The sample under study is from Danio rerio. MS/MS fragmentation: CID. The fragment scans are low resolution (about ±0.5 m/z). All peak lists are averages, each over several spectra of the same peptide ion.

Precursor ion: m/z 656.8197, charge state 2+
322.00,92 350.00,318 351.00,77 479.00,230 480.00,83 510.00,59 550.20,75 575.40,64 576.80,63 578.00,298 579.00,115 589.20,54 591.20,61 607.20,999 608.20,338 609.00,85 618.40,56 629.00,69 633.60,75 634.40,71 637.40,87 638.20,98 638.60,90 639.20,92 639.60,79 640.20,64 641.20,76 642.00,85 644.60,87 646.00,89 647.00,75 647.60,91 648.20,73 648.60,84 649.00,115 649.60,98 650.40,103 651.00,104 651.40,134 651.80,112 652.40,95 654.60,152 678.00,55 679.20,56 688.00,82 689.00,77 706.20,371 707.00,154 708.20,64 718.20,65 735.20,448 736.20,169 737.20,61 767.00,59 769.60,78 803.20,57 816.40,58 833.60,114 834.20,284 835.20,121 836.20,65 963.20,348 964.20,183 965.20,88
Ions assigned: 510.00 is y4; 607.20 is y5 +P; 735.20 is y6 +Q; 834.20 is y7 +V; 963.20 is y8 +E; 350.00 is b2 +YW; 479.00 is b3 +E; 578.00 is b4 +V; 706.20 is b5 +Q; 803.20 is b6 +P; 589.20 is y5-H2O; 718.20 is y6-NH3; 550.20 is a4; 322.00 is y2 or a2; 647.60 is precursor-H2O++; 351.00 is b2 isotope; 480.00 is b3 isotope; 579.00 is b4 isotope; 608.20 is y5 isotope; 736.20 is y6 isotope; 835.20 is y7 isotope; 964.20 is y8 isotope
Likeliest peptide: YWEVQPSTFR
Posterior probability: 99%
Molecular formula: C62H85N15O17; Calculated mass: 1311.6248 Da; Intensity explained: 58%; Bonds covered: 5 of 9